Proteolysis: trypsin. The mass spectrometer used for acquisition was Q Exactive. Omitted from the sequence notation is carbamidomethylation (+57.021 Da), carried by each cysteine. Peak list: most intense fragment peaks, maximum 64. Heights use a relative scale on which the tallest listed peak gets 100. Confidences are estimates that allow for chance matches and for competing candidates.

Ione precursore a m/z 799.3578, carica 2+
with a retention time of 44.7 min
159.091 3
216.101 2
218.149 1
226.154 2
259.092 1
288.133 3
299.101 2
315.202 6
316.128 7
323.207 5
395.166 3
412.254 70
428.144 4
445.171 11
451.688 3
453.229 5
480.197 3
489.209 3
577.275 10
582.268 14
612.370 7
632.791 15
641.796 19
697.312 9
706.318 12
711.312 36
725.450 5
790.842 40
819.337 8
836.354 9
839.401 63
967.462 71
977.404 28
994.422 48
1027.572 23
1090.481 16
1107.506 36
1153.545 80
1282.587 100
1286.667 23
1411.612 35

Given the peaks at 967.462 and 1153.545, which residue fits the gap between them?
The match is tryptophan (W): gap 186.083, residue mass 186.079.

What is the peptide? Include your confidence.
{"WEEWQKEEMFR": 0.99}

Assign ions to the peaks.
- 159.091: immonium W
- 259.092: internal EE
- 288.133: a2
- 316.128: b2
- 445.171: b3
- 453.229: y3
- 577.275: y8(2+)
- 582.268: y4
- 632.791: y9-H2O(2+)
- 641.796: y9(2+)
- 697.312: y10-H2O(2+)
- 706.318: y10(2+)
- 711.312: y5
- 790.842: prec-NH3(2+)
- 839.401: y6
- 967.462: y7
- 1153.545: y8
- 1282.587: y9
Another precursor seems to contribute: QEHPESQTGIEESTNLSLPPKA, 3+, precursor 798.06. Ions: y2 218.149, y3 315.202, b3 395.166, y4 412.254, y6 612.370, y7 725.450, b7 836.354, b9 994.422, y10 1027.572, b10 1107.506